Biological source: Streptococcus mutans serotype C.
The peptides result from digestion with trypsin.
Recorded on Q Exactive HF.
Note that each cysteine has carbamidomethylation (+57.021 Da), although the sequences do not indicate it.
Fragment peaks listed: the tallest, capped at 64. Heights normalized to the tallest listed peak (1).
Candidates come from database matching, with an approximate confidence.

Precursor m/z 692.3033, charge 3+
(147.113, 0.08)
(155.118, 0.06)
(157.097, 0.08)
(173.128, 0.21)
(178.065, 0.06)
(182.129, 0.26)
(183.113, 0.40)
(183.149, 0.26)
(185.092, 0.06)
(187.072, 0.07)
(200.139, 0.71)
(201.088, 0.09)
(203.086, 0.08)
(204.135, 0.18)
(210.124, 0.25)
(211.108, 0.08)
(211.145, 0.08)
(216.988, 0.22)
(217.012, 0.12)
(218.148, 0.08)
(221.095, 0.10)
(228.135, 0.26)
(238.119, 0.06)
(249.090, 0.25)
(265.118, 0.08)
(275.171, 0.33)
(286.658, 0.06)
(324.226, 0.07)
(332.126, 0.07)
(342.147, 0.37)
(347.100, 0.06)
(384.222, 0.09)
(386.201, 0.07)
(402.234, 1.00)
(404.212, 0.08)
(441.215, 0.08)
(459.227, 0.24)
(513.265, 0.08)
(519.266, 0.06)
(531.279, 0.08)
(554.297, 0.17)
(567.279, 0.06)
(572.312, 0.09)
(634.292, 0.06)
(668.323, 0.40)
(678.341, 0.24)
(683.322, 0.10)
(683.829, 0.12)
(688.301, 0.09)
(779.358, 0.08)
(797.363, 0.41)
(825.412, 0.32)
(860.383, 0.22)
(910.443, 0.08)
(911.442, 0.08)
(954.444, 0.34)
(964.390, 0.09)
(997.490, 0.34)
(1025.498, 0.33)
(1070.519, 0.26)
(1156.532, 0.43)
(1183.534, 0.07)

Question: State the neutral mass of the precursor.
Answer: Neutral mass: 2073.888 Da; formula: (m/z − 1.00728) × 3.

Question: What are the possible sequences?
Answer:
1) M[Oxidation]TPILCCGESLETYEAGK - 0.90

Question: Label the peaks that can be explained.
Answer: y(1) +K = 147.113, y(2) +G = 204.135, y(3) +A = 275.171, y(4) +E = 404.212, y(5) +Y = 567.279, y(6) +T = 668.323, y(7) +E = 797.363, y(8) +L = 910.443, y(9) +S = 997.490, y(11) +GE = 1183.534, b(2) +M[Oxidation]T = 249.090, b(4) +PI = 459.227, b(5) +L = 572.312, y(4)-H2O = 386.201, y(7)-H2O = 779.358, b(2)-CH4SO = 185.092, b(4)-H2O = 441.215, b(5)-H2O = 554.297, a(2) = 221.095, internal PIL = 324.226, internal CGE = 347.100, y(8) iso1 = 911.442